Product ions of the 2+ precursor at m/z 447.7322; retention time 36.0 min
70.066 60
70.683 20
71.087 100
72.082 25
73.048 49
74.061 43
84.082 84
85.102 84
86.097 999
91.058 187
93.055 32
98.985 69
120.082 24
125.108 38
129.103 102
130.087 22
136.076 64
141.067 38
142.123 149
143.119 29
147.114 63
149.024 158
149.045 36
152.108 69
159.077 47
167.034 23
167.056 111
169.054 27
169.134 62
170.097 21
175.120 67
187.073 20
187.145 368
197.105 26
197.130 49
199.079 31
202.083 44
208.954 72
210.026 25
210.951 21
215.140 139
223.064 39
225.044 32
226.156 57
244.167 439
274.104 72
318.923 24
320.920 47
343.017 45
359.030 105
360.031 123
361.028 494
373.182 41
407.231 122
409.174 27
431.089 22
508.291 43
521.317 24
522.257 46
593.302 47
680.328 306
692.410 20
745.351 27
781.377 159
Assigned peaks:
70.07	immonium P
74.06	immonium T
84.08	immonium K-NH3
86.10	immonium L/I
129.10	y1-H2O+
130.09	y1-NH3+
136.08	immonium Y
141.07	int. SA-H2O
147.11	y1+
159.08	int. SA
187.07	int. AD
187.15	a2+
197.13	b2-H2O+
215.14	b2+
226.16	y2-H2O+
244.17	y2+
274.10	int. SAD
407.23	y3+
522.26	y4+
593.30	y5+
680.33	y6+
781.38	y7+
Top hit: LTSADYPK [99%]
Molecular formula: C40H63N9O14; Precursor error: +0.4 ppm; Backbone bonds with an ion: 7 of 7; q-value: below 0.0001; Order not fixed by the main ion series: none

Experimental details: Peptides were generated by digestion with trypsin. Measured on Q Exactive.